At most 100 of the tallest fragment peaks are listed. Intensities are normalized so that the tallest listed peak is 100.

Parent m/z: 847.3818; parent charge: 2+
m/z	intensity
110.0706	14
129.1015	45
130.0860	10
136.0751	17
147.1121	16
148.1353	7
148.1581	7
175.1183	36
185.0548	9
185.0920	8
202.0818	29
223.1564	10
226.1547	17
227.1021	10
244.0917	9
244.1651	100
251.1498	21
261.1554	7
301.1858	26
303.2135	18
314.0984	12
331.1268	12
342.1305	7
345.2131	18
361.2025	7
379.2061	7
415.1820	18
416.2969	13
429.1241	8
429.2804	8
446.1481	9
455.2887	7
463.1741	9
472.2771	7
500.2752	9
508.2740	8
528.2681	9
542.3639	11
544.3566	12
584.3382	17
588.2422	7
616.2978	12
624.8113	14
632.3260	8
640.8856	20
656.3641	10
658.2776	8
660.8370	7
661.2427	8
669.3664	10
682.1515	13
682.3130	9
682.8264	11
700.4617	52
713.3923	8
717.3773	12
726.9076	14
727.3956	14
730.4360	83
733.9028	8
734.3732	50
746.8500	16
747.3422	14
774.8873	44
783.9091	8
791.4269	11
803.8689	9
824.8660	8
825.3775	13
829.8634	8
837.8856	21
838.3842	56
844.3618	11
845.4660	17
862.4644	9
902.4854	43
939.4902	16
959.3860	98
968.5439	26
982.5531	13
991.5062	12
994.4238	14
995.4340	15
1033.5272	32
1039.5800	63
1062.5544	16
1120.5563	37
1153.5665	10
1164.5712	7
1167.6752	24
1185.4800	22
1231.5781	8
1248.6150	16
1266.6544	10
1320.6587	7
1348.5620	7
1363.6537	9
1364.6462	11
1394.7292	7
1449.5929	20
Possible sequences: {"SNEDQSMGN(+0.98)WQIKR": "99%"}
Elemental formula: C69H108N22O26S
Calculated mass: 1692.7526 Da
Precursor error: -2.1 ppm
Share of listed intensity explained: 30%
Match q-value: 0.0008
Taxon: Homo sapiens
Neutral mass: 1692.749 Da
Stretches of unproven order: none
Assigned peaks: 175.1183 -> y1, 185.0548 -> b2-NH3, 202.0818 -> b2, 303.2135 -> y2, 314.0984 -> b3-NH3, 331.1268 -> b3, 416.2969 -> y3, 429.1241 -> b4-NH3, 446.1481 -> b4, 544.3566 -> y4, 616.2978 -> y10-NH3²⁺, 624.8113 -> y10²⁺, 661.2427 -> b6, 730.4360 -> y5, 746.8500 -> y12²⁺, 803.8689 -> y13²⁺, 838.3842 -> p-H2O²⁺, 845.4660 -> y6, 902.4854 -> y7, 1033.5272 -> y8, 1120.5563 -> y9, 1231.5781 -> y10-NH3, 1248.6150 -> y10, 1363.6537 -> y11, 1364.6462 -> y11+i

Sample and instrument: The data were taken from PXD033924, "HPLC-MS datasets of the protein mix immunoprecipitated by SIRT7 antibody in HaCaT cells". The sample material stems from Homo sapiens. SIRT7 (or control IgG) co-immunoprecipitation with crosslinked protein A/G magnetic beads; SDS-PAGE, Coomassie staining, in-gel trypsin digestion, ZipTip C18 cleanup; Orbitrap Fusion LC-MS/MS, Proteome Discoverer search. The digest was prepared with trypsin. Measured on Orbitrap Fusion (HCD).